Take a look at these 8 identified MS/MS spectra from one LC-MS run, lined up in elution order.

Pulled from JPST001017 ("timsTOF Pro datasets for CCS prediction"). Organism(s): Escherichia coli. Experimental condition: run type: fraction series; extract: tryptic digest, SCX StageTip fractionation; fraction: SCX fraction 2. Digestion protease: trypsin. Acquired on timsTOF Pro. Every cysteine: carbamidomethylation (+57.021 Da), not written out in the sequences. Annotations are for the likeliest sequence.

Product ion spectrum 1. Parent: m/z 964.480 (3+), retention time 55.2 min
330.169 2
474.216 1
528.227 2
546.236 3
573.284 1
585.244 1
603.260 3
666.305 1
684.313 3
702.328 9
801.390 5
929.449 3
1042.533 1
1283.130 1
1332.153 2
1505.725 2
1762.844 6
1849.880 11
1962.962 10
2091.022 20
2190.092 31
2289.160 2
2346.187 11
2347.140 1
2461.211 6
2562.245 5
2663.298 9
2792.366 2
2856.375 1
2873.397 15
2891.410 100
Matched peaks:
mz,ion
2891.41,prec
2190.09,y21
2091.02,y20
1849.88,y18
2346.19,y23
1962.96,y19
702.33,b7
2663.30,y26
1762.84,y17
2461.21,y24
801.39,b8
2562.25,y25
546.24,b5
684.31,b7-H2O
929.45,b9
603.26,b6
1332.15,y26^2+
2289.16,y22
1505.73,y14
528.23,b5-H2O
2792.37,y27
330.17,b3
1042.53,b10
585.24,b6-H2O
Putative peptide: VETTDGVVQLSGTVDSQAQSDRAESIAK
Estimated probability: 0.90
Other contenders: -
Monoisotopic mass: 2890.4156 Da
Explained intensity: 92%
Organism: Escherichia coli

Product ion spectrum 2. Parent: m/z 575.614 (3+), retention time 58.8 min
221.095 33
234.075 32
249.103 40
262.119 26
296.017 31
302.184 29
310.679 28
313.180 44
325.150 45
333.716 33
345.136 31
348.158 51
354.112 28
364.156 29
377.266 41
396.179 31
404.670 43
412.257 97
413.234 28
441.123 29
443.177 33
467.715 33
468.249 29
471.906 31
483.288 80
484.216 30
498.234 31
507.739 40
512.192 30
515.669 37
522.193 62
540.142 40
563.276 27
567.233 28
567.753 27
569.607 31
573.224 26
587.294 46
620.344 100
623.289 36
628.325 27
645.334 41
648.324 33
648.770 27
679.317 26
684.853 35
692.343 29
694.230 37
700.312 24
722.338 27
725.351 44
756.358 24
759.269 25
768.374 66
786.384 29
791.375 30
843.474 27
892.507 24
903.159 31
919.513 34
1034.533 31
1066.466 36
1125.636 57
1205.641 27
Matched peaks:
mz,ion
620.34,y6
412.26,y4
483.29,y5
919.51,y8
1034.53,y9
569.61,prec-H2O^3+
310.68,y6^2+
648.77,b11-NH3^2+
Putative peptide: CVNM[+15.9949]VADLWHAPAPK
Estimated probability: 0.90
Other contenders: -
Monoisotopic mass: 1723.8174 Da
Explained intensity: 18%

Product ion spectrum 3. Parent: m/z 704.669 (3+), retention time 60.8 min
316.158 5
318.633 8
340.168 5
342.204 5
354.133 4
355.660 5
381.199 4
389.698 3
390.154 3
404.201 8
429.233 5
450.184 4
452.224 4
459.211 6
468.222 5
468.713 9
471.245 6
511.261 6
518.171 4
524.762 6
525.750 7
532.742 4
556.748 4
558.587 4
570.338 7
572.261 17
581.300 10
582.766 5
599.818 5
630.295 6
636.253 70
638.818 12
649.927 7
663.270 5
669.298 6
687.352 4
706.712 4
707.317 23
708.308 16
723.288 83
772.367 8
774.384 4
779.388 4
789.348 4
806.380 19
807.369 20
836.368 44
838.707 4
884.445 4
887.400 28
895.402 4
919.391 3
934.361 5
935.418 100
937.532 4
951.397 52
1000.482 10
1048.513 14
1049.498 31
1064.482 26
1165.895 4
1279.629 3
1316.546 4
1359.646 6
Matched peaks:
mz,ion
935.42,b9
723.29,y6
636.25,y5
951.40,y8
836.37,y7
887.40,y8-CH4SO
1064.48,y9
707.32,b7
806.38,b8
572.26,y5-CH4SO
1048.51,b10
638.82,b12^2+
1000.48,y9-CH4SO
581.30,b11^2+
318.63,y5^2+
630.30,b12-NH3^2+
524.76,b10^2+
459.21,b9-H2O^2+
471.25,internal EIID
429.23,internal IDIS
934.36,y8-NH3
468.22,b9^2+
789.35,b8-NH3
532.74,y9^2+
Putative peptide: NHLNGNGVEIIDISPM[+15.9949]GCR
Estimated probability: 0.90
Other contenders: -
Monoisotopic mass: 2110.9888 Da
Explained intensity: 70%
Organism: Escherichia coli

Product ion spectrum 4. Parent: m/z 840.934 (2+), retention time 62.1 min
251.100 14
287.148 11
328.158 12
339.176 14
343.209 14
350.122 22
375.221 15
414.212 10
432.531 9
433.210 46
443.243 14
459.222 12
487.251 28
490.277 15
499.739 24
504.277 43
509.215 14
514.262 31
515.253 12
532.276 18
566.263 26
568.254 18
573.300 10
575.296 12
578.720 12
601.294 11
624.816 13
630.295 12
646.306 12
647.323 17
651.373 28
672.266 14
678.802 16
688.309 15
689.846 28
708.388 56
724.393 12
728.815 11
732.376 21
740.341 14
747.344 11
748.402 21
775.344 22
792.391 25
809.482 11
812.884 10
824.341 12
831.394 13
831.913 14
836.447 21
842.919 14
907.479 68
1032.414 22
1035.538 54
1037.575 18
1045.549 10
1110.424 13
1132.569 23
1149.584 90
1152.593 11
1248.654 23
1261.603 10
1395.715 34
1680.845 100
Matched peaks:
mz,ion
1680.85,prec
1149.58,y11
907.48,y8
708.39,y6
1035.54,y10
433.21,b4
504.28,a5
1395.72,y13
514.26,b5-H2O
651.37,y5
689.85,y13-NH3^2+
1132.57,y11-NH3
1248.65,y12
836.45,y7
532.28,b5
375.22,y3
831.91,prec-H2O^2+
575.30,y11^2+
328.16,internal GAAQ
Putative peptide: EGVFVNGAAQGYLIDK
Estimated probability: 0.99
Other contenders: -
Monoisotopic mass: 1679.8519 Da
Explained intensity: 52%
Organism: Escherichia coli

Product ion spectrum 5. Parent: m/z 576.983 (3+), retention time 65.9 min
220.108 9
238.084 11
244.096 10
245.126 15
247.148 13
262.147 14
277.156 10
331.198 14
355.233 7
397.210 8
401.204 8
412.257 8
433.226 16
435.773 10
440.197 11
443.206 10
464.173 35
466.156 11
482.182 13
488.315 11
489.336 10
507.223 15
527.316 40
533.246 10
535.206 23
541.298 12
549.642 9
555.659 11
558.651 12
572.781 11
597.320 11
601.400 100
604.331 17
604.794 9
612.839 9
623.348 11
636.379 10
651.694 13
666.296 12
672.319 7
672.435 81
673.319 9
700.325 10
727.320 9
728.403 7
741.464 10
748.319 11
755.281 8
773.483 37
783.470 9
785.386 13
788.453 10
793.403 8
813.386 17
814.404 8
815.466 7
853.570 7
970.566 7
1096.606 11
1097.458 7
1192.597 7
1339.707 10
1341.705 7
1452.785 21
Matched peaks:
mz,ion
527.32,y5
1452.79,y13
604.33,y11-NH3^2+
331.20,y3
1096.61,y10
1339.71,y12
277.16,b2
612.84,y11^2+
673.32,b6-NH3
412.26,y4-H2O
Putative peptide: YLLDQGYHVIPVSPK
Estimated probability: 0.90
Other contenders: -
Monoisotopic mass: 1727.9247 Da
Explained intensity: 16%
Organism: Escherichia coli

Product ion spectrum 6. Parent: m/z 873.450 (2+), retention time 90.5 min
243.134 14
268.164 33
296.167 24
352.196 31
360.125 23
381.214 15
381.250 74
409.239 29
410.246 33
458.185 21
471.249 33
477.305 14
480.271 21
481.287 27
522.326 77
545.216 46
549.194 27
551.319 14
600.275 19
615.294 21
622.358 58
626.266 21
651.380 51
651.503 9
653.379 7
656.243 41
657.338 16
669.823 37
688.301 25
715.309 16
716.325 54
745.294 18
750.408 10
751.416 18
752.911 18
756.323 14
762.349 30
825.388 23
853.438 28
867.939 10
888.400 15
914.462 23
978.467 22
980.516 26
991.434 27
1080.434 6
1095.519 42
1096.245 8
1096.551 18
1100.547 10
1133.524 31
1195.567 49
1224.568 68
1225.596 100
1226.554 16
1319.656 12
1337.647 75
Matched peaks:
mz,ion
522.33,b5
1337.65,y12
381.25,a4
1224.57,y11
622.36,y6
651.38,b6
1195.57,b11
1095.52,y10
268.16,a3
409.24,b4
980.52,y9
978.47,b9-H2O
480.27,y4
381.21,y3
551.32,y5
1319.66,y12-H2O
750.41,y7
Putative peptide: [-17.0265]-QLALIEDETQAAVFSK
Estimated probability: 0.99
Other contenders: -
Monoisotopic mass: 1744.8883 Da
Explained intensity: 41%
Organism: Escherichia coli

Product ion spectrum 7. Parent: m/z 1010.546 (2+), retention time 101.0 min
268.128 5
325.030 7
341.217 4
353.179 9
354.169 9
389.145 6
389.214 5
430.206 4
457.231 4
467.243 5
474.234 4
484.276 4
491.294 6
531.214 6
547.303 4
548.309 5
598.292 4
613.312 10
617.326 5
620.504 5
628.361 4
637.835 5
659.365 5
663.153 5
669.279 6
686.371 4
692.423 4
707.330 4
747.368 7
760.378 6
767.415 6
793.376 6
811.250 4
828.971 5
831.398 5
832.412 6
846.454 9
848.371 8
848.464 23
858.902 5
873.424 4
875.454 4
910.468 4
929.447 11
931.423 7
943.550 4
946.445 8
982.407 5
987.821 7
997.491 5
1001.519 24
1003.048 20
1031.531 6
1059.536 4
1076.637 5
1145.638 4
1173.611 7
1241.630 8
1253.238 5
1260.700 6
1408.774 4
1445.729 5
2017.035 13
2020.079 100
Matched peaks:
mz,ion
2020.08,prec
1001.52,prec-H2O^2+
848.46,y8
613.31,b5
354.17,b3-NH3
353.18,b3-H2O
946.45,b8
760.38,b6
1031.53,a9
1260.70,y12
467.24,b4-NH3
943.55,y9-H2O
547.30,y5
1059.54,b9
484.28,b4
Putative peptide: QLELEFADLLTLSSAELK
Estimated probability: 0.90
Other contenders: -
Monoisotopic mass: 2019.0776 Da
Explained intensity: 44%
Organism: Escherichia coli

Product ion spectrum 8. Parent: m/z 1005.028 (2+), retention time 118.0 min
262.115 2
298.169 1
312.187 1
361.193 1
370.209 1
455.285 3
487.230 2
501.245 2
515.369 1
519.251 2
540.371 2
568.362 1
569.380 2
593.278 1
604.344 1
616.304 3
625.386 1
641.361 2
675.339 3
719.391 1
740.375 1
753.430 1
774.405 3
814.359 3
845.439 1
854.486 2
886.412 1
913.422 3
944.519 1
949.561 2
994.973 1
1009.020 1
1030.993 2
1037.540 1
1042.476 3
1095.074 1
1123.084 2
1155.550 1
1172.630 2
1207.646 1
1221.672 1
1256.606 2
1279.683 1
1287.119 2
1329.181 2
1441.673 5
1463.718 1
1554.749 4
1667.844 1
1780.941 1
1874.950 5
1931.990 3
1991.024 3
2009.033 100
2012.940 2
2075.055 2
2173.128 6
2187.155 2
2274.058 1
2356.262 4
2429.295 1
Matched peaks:
mz,ion
2009.03,prec
1441.67,y12
1554.75,y13
455.29,b4
814.36,y6
1042.48,y8
913.42,y7
1256.61,y10
949.56,b9-H2O
854.49,b8
540.37,a5
568.36,b5
625.39,b6
1780.94,y15
1155.55,y9
1667.84,y14
Putative peptide: VELLIGQTLEVDCNLHR
Estimated probability: 0.99
Other contenders: -
Monoisotopic mass: 2008.0412 Da
Explained intensity: 62%
Organism: Escherichia coli